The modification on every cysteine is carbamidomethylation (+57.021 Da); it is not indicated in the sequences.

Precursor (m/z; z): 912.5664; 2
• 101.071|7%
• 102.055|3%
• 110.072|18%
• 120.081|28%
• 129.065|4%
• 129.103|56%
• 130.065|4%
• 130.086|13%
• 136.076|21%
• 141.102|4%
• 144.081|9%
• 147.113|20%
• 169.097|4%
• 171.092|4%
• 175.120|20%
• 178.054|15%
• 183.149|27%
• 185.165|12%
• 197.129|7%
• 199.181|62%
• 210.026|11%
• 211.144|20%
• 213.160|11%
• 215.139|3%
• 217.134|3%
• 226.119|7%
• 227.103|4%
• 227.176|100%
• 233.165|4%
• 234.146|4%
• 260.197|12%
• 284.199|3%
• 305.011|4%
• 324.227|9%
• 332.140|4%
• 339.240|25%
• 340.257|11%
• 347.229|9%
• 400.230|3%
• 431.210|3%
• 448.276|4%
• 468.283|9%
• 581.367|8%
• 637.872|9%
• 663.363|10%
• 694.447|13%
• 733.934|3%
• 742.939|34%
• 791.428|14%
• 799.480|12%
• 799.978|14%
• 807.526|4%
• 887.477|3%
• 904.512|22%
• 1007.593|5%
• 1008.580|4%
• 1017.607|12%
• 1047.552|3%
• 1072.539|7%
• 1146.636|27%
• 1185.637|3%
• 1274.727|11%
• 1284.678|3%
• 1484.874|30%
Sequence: LILPLKEILQNTTSLK
Conf.: 99%
Elemental formula: C84H150N20O24
Mass error: +2.8 ppm
Species: Homo sapiens
Matched peaks:
  101.071 Imm-Q
  102.055 Imm-E
  129.103 y1-H2O
  130.086 y1-NH3
  147.113 y1
  183.149 int LP-CO
  199.181 a2
  211.144 int LP
  227.176 b2
  260.197 y2
  324.227 int ILP
  339.240 int PLK
  340.257 b3
  347.229 y3
  448.276 y4
  468.283 int PLKE
  581.367 int PLKEI
  637.872 y11²⁺
  663.363 y6
  694.447 int PLKEIL
  733.934 y13-H2O²⁺
  742.939 y13²⁺
  791.428 y7
  799.480 y14²⁺
  799.978 y14²⁺ M+1
  807.526 b7
  887.477 y8-NH3
  904.512 y8
  1017.607 y9
  1146.636 y10
  1274.727 y11
  1484.874 y13

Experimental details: Species of origin: Homo sapiens. Sample details: material: colon tissue; method: LC-MS/MS, Q Exactive HF. Protease: trypsin. Ion dissociation was performed by HCD.